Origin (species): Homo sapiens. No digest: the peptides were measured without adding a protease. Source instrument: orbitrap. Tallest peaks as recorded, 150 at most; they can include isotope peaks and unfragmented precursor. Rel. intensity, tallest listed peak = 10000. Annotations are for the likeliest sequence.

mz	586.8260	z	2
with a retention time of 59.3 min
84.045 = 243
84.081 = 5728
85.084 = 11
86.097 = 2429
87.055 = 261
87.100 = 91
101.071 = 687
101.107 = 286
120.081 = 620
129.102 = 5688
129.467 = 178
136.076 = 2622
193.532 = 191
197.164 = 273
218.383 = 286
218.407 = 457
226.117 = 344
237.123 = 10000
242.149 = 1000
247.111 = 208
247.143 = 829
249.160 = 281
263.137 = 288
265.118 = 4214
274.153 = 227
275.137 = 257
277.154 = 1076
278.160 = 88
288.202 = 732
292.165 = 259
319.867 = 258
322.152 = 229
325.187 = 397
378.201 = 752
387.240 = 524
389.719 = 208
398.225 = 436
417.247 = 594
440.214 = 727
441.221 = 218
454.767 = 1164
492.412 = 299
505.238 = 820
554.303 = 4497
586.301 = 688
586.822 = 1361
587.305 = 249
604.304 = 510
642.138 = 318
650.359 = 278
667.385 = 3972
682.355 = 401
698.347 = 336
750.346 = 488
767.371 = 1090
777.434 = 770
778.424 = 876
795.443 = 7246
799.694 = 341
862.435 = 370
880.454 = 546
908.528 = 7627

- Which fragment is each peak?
  237.123 a2; 908.528 y7; 795.443 y6; 554.303 y4; 265.118 b2; 667.385 y5; 136.076 imm Y; 86.097 imm L/I; 586.822 p²⁺; 454.767 y7²⁺; 277.154 internal-YL; 242.149 internal-LQ; 778.424 y6-NH3; 777.434 y6-H2O; 378.201 b3; 288.202 y2; 101.071 imm Q; 417.247 y3; 398.225 y6²⁺; 325.187 y5-H2O²⁺; 249.160 internal-YL-CO; 650.359 y5-NH3; 84.045 imm E-H2O; 87.100 imm L/I isotope; 278.160 internal-YL isotope

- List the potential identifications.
  TYLQIHERI, probability 99%

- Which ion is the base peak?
  It is a2 at m/z 237.123: the first 2 residues (TY), charge 1+, minus CO.